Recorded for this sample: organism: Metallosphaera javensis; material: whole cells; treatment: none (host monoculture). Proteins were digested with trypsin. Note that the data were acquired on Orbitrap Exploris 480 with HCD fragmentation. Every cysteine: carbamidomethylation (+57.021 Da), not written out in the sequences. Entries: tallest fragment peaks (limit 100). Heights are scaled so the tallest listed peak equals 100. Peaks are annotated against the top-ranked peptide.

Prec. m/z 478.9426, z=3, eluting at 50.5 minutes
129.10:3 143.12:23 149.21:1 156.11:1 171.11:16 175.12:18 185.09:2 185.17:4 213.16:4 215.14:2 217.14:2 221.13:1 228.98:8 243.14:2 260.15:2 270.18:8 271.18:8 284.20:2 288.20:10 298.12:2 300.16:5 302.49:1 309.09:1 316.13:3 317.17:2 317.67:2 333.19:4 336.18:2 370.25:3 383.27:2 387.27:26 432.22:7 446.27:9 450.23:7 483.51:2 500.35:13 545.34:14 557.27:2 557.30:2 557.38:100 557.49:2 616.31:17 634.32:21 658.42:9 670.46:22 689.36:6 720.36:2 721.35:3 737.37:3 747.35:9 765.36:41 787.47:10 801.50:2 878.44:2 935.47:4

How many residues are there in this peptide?
The peptide has 13 residues.

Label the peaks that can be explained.
| m/z | ion |
|---|---|
| 175.12 | y1+ |
| 185.09 | internal PS |
| 185.17 | internal IV-CO |
| 213.16 | internal IV |
| 270.18 | internal GIV |
| 271.18 | y2-NH3+ |
| 284.20 | internal IGI |
| 288.20 | y2+ |
| 298.12 | internal PSM-H2O |
| 316.13 | internal PSM |
| 317.67 | b6++ |
| 370.25 | y3-NH3+ |
| 383.27 | internal IGIV |
| 387.27 | y3+ |
| 432.22 | b4-H2O+ |
| 450.23 | b4+ |
| 500.35 | y4+ |
| 557.38 | y5+ |
| 616.31 | b6-H2O+ |
| 634.32 | b6+ |
| 670.46 | y6+ |
| 747.35 | b7-H2O+ |
| 765.36 | b7+ |
| 801.50 | y7+ |
| 878.44 | b8+ |
| 935.47 | b9+ |

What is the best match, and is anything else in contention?
KGYTPSMIGIVLR
Reliability: 99%
Likely co-fragmented peptide: GLELVLTGR (2+), giving b2+ 171.11, b3+ 300.16, y3+ 333.19, y4+ 446.27, y5+ 545.34, y6+ 658.42, y7+ 787.47